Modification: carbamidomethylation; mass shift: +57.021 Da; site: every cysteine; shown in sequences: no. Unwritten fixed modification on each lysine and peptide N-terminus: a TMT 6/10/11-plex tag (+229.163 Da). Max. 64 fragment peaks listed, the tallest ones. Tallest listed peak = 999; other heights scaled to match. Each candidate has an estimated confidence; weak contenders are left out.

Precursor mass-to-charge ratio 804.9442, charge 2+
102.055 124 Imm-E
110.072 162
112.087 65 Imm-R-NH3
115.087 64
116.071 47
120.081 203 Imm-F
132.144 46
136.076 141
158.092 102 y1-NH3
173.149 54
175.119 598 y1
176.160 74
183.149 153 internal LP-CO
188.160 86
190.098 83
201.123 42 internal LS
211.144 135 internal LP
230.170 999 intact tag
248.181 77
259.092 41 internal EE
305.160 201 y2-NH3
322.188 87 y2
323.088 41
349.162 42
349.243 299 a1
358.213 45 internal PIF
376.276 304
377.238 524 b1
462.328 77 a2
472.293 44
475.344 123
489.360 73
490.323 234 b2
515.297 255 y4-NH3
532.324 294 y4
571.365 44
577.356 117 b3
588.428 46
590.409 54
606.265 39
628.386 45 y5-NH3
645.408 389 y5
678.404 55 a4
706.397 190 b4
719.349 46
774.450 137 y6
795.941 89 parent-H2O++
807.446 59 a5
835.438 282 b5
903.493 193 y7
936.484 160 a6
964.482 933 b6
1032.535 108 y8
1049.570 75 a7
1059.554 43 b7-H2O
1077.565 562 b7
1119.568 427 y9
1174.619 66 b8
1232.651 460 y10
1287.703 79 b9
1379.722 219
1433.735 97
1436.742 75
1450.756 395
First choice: FLSEEELPIFR - 99%
Mods: only the fixed ones
Mass error: -1.5 ppm
Intensity explained: 78%
Bond coverage: 10 of 10
Observed mass: 1607.874 Da
Order not shown by the fragments: none

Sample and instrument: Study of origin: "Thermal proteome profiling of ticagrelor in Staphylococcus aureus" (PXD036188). Sample: Staphylococcus aureus. Two-dimensional thermal proteome profiling (temperature and ticagrelor concentration) was used to find proteins whose stability or abundance changes when Staphylococcus aureus lysate or live cells are exposed to the antiplatelet drug ticagrelor. This was part of a study of drug combinations in Gram-positive bacteria, where ticagrelor synergised with cationic antibiotics. The sample: tmt mix: ticagrelor doses and temperatures (2D thermal proteome profiling). Proteins were proteolysed with trypsin. Acquired on Q Exactive.